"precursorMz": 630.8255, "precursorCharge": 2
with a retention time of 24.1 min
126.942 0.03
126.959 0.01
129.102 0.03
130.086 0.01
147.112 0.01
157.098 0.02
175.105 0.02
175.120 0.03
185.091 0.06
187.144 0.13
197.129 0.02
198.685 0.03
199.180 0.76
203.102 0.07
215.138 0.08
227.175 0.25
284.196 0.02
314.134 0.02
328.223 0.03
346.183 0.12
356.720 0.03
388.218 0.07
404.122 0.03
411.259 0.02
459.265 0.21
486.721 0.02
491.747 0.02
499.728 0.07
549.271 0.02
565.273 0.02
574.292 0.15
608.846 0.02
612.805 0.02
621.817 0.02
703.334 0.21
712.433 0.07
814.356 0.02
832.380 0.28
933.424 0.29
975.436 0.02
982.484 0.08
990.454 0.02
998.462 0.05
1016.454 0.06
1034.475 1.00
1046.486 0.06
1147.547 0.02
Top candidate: LITTEEDIGGGR (confident)
Precursor mass error: +0.6 ppm; Matched intensity: 83%; Backbone bonds with an ion: 9 of 11; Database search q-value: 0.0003
Ions assigned:
126.942 0.03 <unassigned>
126.959 0.01 <unassigned>
129.102 0.03 <unassigned>
130.086 0.01 <unassigned>
147.112 0.01 <unassigned>
157.098 0.02 <unassigned>
175.105 0.02 <unassigned>
175.120 0.03 <y(1)>
185.091 0.06 <TT-H2O internal>
187.144 0.13 <IT-CO internal>
197.129 0.02 <IT-H2O internal>
198.685 0.03 <unassigned>
199.180 0.76 <a(2)>
203.102 0.07 <TT internal>
215.138 0.08 <IT internal>
227.175 0.25 <b(2)>
284.196 0.02 <unassigned>
314.134 0.02 <unassigned>
328.223 0.03 <b(3)>
346.183 0.12 <y(4)>
356.720 0.03 <unassigned>
388.218 0.07 <unassigned>
404.122 0.03 <unassigned>
411.259 0.02 <b(4)-H2O>
459.265 0.21 <y(5)>
486.721 0.02 <unassigned>
491.747 0.02 <unassigned>
499.728 0.07 <unassigned>
549.271 0.02 <unassigned>
565.273 0.02 <y(11)-H2O++>
574.292 0.15 <y(6)>
608.846 0.02 <unassigned>
612.805 0.02 <unassigned>
621.817 0.02 <p-H2O++>
703.334 0.21 <y(7)>
712.433 0.07 <unassigned>
814.356 0.02 <y(8)-H2O>
832.380 0.28 <y(8)>
933.424 0.29 <y(9)>
975.436 0.02 <unassigned>
982.484 0.08 <unassigned>
990.454 0.02 <unassigned>
998.462 0.05 <unassigned>
1016.454 0.06 <y(10)-H2O>
1034.475 1.00 <y(10)>
1046.486 0.06 <unassigned>
1147.547 0.02 <y(11)>

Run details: Proteins were digested with trypsin. Spectra were acquired by HCD fragmentation.